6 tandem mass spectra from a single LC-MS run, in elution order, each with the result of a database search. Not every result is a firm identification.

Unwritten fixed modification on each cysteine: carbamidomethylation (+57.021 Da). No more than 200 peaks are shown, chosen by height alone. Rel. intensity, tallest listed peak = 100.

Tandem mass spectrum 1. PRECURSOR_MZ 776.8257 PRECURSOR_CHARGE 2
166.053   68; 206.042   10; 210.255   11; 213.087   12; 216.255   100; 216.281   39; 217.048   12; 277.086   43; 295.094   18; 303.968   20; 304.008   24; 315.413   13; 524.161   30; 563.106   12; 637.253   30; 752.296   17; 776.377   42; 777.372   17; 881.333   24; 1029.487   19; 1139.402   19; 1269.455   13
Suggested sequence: ENADKTEQINDEM[Oxidation] (0.90)
Cleavage: one end was not made by the enzyme
Fragment matches:
mz,ion
166.053,y1
277.086,y2-H2O
295.094,y2
524.161,y4
637.253,y5
1029.487,b9

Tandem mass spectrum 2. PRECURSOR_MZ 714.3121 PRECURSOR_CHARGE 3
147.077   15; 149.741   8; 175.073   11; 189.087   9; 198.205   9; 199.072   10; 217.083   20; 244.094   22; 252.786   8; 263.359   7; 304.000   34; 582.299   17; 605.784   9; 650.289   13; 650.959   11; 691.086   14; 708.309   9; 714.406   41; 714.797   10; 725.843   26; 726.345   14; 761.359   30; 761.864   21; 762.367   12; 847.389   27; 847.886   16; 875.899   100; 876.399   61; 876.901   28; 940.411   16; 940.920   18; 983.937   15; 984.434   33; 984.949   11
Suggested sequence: SSSEGGDAGN[Deamidated]DTRNTTSDLQK (0.50) or SSSEGGDAGNDTRN[Deamidated]TTSDLQK (0.25) or SSSEGGDAGNDTRNTTSDLQ[Deamidated]K (0.10)
Too few site-determining ions to place the modification firmly.
Fragment matches for the first candidate:
mz,ion
147.077,a2
175.073,b2
189.087,internal-TS
199.072,internal-SE-H2O
217.083,internal-SE
244.094,b3-H2O
582.299,y10 2+
708.309,parent-H2O 3+
725.843,y13 2+
726.345,y13 2+ 13C
761.359,y14 2+
761.864,y14 2+ 13C
762.367,y14 2+ 13C2
847.389,y16 2+
847.886,y16 2+ 13C
875.899,y17 2+
876.399,y17 2+ 13C
876.901,y17 2+ 13C2
940.411,y18 2+
940.920,y18 2+ 13C
983.937,y19 2+
984.434,y19 2+ 13C

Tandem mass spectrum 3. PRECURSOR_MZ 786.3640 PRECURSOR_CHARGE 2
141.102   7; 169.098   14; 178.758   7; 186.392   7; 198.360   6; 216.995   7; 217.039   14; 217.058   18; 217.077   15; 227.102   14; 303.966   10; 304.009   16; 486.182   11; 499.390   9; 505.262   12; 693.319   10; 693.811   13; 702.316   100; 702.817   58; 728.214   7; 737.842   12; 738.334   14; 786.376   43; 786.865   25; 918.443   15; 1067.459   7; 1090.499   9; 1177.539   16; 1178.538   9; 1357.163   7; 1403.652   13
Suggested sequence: PAPESGDGEQVTEQK (0.90)
Fragment matches:
mz,ion
141.102,a2
169.098,b2
227.102,internal-PE
486.182,internal-PESGD
505.262,y4
693.319,y13-H2O 2+
693.811,y13-NH3 2+
702.316,y13 2+
702.817,y13 2+ 13C
737.842,y14 2+
918.443,y8
1067.459,b11
1090.499,y10
1177.539,y11
1178.538,y11 13C
1403.652,y13

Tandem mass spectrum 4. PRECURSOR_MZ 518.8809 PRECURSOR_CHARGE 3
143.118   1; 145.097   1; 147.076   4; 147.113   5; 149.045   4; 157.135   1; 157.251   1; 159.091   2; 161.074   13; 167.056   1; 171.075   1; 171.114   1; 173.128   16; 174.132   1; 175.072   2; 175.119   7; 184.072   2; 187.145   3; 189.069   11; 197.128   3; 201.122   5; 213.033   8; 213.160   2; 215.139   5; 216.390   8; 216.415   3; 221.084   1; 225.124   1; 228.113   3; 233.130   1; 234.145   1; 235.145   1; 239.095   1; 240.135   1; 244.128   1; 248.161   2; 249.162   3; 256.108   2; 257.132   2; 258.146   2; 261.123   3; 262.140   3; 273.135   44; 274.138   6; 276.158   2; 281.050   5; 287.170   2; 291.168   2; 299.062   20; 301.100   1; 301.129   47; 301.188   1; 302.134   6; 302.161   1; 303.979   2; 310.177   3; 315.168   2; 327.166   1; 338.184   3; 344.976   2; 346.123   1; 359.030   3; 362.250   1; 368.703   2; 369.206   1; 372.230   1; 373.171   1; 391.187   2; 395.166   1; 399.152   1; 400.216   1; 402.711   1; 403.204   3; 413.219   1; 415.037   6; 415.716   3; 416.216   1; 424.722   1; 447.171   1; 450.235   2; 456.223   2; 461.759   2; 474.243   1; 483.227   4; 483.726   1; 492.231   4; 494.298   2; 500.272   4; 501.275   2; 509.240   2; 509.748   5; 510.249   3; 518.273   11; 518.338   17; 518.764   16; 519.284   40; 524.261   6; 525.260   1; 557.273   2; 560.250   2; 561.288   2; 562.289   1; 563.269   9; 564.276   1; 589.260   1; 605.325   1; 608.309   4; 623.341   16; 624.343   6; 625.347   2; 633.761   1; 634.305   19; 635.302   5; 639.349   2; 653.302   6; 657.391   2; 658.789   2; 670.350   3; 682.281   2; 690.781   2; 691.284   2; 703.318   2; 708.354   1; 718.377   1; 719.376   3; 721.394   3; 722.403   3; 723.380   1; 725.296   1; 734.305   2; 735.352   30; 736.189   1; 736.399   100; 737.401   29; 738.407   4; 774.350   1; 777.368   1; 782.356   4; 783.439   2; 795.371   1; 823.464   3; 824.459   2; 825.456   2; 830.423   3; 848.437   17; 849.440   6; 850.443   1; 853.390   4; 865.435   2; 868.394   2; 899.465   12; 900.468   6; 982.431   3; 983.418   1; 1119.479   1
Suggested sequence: SSNM[Oxidation]HEAEEWYR (0.90)
Cleavage: one end was not made by the enzyme
Fragment matches:
mz,ion
147.076,a2
159.091,immonium W
175.072,b2
175.119,y1
261.123,a3
338.184,y2
524.261,y3
525.260,y3 13C
560.250,y8 2+
633.761,y9 2+
653.302,y4
658.789,y10-CH4SO 2+
682.281,y10-NH3 2+
690.781,y10 2+
691.284,y10 2+ 13C
725.296,y11-H2O 2+
734.305,y11 2+
782.356,y5
853.390,y6
982.431,y7
1119.479,y8

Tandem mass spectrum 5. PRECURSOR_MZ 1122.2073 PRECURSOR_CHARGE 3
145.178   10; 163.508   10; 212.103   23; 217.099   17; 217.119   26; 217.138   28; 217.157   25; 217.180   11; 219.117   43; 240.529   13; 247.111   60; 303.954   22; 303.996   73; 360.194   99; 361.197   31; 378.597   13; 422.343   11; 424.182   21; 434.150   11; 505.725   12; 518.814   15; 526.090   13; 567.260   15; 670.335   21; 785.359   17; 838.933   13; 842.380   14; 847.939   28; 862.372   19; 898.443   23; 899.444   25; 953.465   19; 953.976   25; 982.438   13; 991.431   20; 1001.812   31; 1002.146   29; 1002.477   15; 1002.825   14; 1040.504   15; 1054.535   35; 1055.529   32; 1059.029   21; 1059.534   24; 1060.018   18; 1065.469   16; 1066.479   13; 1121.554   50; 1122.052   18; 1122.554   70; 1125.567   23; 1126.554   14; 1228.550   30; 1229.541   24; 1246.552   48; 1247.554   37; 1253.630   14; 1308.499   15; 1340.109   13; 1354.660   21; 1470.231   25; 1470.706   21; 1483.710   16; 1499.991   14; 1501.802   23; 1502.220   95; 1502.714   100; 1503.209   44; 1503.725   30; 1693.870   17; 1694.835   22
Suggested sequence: ALCNHEASVTYPNPDPLETQAGVLDFYGQR via the M+2 peak (0.90)
Fragment matches:
mz,ion
212.103,internal-PN
360.194,y3
361.197,y3 13C
424.182,internal-PNPD
670.335,y5
785.359,y6
838.933,y15-NH3 2+
898.443,y7
899.444,y7 13C
953.465,y17 2+
982.438,b9
1054.535,y9
1055.529,y9 13C
1059.029,y19 2+
1059.534,y19 2+ 13C
1065.469,b10-H2O
1066.479,b10-H2O 13C
1125.567,y10
1228.550,b11-H2O
1246.552,b11
1247.554,b11 13C
1253.630,y11
1354.660,y12
1483.710,y13
1502.220,b27 2+
1502.714,b27 2+ 13C
1503.209,b27 2+ 13C2
1693.870,y15

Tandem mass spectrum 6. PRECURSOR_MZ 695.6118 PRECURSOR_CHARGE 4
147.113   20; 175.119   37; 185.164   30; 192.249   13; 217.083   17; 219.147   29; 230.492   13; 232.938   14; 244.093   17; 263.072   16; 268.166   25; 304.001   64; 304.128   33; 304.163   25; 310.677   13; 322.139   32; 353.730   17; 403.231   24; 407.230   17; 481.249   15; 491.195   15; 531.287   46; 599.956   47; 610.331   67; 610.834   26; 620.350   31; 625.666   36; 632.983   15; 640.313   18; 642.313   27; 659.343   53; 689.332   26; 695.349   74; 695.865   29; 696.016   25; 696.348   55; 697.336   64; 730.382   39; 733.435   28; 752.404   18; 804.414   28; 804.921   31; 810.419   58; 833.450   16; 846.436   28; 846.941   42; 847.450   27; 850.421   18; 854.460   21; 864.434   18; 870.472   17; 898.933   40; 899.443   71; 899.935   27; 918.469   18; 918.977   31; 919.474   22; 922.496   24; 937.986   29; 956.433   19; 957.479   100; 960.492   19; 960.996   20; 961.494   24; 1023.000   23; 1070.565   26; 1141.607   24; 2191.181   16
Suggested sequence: LQHQLISTEDALRDALDQAQQVER via the M+2 peak (0.90)
Fragment matches:
mz,ion
175.119,y1
304.163,y2
310.677,b5 2+
403.231,y3
531.287,y4
620.350,b5
642.313,y5-NH3
659.343,y5
730.382,y6
733.435,b6
846.436,b15 2+
846.941,b15 2+ 13C
847.450,b15 2+ 13C2
864.434,y15 2+
956.433,y8-NH3
960.492,b17 2+
960.996,b17 2+ 13C
961.494,b17 2+ 13C2
1023.000,y18 2+

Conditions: Sampled organism(s): Bos taurus. The proteins were cleaved with trypsin. Tandem mass spectra were obtained on Q Exactive HF by means of HCD fragmentation.